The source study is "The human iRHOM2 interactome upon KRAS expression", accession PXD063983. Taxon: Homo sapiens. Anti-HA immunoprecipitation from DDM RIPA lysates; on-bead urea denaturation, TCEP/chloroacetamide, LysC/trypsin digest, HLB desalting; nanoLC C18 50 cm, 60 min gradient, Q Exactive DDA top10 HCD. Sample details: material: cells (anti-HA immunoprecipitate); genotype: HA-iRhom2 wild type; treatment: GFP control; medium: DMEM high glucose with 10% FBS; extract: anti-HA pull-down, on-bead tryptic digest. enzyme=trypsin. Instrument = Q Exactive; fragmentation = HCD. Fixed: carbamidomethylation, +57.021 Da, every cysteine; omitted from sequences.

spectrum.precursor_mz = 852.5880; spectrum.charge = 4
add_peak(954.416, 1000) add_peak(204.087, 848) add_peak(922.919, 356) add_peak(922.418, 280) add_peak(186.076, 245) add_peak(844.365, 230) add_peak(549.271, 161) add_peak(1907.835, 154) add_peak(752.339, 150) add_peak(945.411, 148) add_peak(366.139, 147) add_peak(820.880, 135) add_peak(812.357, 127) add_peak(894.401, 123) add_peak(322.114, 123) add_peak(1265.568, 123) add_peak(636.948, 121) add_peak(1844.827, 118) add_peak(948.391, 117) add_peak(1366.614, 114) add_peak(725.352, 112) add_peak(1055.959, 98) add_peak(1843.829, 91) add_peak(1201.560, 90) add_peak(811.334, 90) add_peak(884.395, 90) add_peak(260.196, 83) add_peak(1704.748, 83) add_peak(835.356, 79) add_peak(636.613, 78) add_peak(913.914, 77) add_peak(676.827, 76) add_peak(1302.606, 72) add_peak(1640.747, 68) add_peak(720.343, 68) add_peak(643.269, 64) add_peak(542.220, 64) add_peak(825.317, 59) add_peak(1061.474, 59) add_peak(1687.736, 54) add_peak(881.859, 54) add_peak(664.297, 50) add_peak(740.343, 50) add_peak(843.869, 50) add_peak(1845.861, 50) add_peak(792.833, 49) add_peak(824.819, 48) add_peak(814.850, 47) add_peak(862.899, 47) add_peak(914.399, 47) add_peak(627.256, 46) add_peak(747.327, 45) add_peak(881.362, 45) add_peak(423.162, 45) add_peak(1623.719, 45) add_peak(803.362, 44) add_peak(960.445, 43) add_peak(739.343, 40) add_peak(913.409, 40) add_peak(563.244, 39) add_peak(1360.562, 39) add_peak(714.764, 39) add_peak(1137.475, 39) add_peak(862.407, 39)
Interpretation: SN[Glycan:HexNAc2Hex8]HTGFLHM[Oxidation]DCEIK (probable)
PTMs: an N-glycan of composition HexNAc2Hex8 on N2 and oxidation on M9; Error: +0.6 ppm; Explained intensity: 58%; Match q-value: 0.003; Taxon: Homo sapiens; Measured neutral mass: 3406.323 Da; Order taken from the database: S1-N2, G5-F6, C11-E12, I13-K14
Assigned peaks: 954.416: Y1++ | 204.087: HexNAc oxonium | 186.076: HexNAc-H2O oxonium | 549.271: y4 | 1907.835: Y1 | 752.339: y12++ | 366.139: HexHexNAc oxonium | 322.114: b3-NH3 | 1265.568: y10 | 636.948: Y1+++ iso1 | 948.391: y7 | 1366.614: y11 | 1055.959: Y2++ | 1201.560: y10-CH4SO | 811.334: y6 | 884.395: y7-CH4SO | 260.196: y2 | 1704.748: Y0 | 636.613: Y1+++ | 1302.606: y11-CH4SO | 720.343: y12-CH4SO++ | 1061.474: y8 | 664.297: y5 | 740.343: b7-NH3 | 627.256: b6-NH3 | 423.162: b4-NH3 | 714.764: b12-NH3++